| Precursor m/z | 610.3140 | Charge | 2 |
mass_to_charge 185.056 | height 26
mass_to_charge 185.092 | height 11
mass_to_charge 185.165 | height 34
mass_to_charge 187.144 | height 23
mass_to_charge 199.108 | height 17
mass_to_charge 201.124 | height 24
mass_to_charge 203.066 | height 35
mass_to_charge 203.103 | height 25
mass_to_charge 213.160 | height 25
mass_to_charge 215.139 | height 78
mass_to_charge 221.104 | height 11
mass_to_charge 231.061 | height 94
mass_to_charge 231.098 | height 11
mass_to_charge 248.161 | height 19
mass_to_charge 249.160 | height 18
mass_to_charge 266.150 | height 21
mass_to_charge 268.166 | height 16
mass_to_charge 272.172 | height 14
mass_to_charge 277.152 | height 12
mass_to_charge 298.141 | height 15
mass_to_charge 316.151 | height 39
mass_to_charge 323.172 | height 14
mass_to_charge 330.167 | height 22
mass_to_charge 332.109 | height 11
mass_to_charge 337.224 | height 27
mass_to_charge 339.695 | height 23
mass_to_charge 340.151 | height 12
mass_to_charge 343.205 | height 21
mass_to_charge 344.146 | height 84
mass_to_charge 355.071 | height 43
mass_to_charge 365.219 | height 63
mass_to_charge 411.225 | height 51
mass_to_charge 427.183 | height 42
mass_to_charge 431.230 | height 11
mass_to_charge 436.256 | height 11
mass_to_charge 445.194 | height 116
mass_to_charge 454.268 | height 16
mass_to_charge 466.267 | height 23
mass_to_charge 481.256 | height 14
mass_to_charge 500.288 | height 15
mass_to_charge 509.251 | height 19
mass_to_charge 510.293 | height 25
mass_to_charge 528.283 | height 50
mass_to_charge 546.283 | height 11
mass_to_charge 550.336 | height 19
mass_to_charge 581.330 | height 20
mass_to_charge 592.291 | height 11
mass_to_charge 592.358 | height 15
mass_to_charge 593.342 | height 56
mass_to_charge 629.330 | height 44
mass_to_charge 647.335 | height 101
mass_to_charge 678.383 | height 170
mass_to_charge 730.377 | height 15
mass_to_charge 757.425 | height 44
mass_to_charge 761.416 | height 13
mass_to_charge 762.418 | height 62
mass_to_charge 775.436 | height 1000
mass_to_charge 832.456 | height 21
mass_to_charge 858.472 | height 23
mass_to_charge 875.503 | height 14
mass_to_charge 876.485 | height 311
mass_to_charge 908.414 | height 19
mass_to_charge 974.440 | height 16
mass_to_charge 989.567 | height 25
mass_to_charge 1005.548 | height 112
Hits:
* DDITPPAVYTK, 99%
Formula: C55H86N12O19 | Monoisotopic mass: 1218.6132 Da | Mass error: +0.2 ppm | Share of listed intensity explained: 72% | Taxon: Saccharomyces cerevisiae | Precursor neutral mass: 1218.613 Da | Order not shown by the fragments: T10-K11
Peak assignments:
m/z 248.161: y2+ +TK
m/z 411.225: y3+ +Y
m/z 510.293: y4+ +V
m/z 581.330: y5+ +A
m/z 678.383: y6+ +P
m/z 339.695: y6++
m/z 775.436: y7+ +P
m/z 876.485: y8+ +T
m/z 989.567: y9+ +I
m/z 231.061: b2+ +DD
m/z 344.146: b3+ +I
m/z 445.194: b4+ +T
m/z 757.425: y7-H2O+
m/z 858.472: y8-H2O+
m/z 427.183: b4-H2O+
m/z 203.066: a2+
m/z 316.151: a3+
m/z 187.144: IT-CO internal
m/z 199.108: TP internal
m/z 215.139: IT internal
m/z 266.150: PPA internal
m/z 268.166: PAV internal
m/z 330.167: DIT internal
m/z 365.219: PPAV internal
m/z 431.230: PAVY internal
m/z 528.283: PPAVY internal
m/z 629.330: PPAVYT internal

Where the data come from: Organism(s): Saccharomyces cerevisiae. Experimental condition: material: affinity pull-down eluate. The peptides come from proteins digested with trypsin. MS instrument: Orbitrap Fusion Lumos. Fragment m/z values are singly charged equivalents where a charge could be assigned, and as recorded otherwise.